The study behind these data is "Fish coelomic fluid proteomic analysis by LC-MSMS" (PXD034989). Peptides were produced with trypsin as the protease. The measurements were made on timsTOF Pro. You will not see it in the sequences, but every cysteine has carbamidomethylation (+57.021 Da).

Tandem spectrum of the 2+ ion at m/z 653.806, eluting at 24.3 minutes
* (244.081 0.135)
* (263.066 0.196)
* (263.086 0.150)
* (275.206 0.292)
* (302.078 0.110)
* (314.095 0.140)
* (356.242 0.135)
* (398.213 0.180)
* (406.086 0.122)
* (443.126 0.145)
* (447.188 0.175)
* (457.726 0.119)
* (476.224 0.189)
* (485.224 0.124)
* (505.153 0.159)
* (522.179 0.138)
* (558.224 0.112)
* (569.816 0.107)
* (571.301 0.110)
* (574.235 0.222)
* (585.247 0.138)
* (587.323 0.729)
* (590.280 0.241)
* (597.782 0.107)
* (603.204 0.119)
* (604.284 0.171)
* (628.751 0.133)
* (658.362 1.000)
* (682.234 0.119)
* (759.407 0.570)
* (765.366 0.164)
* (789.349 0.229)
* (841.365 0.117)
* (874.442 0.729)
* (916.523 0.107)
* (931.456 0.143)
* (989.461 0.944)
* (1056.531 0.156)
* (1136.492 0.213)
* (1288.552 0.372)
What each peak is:
| m/z | ion |
|---|---|
| 587.323 | y_5 |
| 658.362 | y_6 |
| 759.407 | y_7 |
| 874.442 | y_8 |
| 989.461 | y_9 |
| 1136.492 | y_10 |
| 585.247 | b_6-CH4SO |
| 841.365 | b_9-CH4SO |
| 263.066 | internal M[+15.9949]D |
Proposed peptides:
#1 GIM[+15.9949]DDTAANNIR (very strong, 99%)
Formula: C51H87N17O21S; Calculated monoisotopic mass: 1305.5983 Da; Bonds covered: 6 of 11; Measured neutral mass: 1305.597 Da